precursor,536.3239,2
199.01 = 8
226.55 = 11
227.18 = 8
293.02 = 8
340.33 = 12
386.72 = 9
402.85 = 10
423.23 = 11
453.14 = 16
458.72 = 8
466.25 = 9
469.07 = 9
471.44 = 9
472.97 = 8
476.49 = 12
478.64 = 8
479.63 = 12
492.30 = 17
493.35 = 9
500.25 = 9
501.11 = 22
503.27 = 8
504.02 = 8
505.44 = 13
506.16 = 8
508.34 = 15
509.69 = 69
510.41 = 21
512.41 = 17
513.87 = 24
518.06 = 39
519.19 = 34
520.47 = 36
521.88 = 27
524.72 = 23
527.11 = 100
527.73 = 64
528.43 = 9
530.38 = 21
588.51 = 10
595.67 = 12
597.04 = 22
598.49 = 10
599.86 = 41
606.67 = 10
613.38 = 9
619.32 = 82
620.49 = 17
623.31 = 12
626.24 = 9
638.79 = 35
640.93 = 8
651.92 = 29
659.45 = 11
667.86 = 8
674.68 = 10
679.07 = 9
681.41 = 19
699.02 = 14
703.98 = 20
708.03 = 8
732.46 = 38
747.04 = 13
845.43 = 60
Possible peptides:
1. LP[+15.9949]P[+15.9949]IKVTQK[+15.9949] (0.50)
Precursor neutral mass: 1070.633 Da
Peak annotations: 527.11 [prec-18^2], 619.32 [y5], 845.43 [y7], 732.46 [y6], 620.49 [y5+i], 453.14 [b4], 340.33 [b3], 199.01 [a2], 227.18 [b2]

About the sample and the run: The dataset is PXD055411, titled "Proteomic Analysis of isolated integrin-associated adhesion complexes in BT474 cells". The specimen is from Homo sapiens. Sample details: strain: BT474; material: isolated integrin-associated adhesion complexes. Instrument for these spectra: LTQ FT. MS2 resolution: low (0.5 m/z tolerance).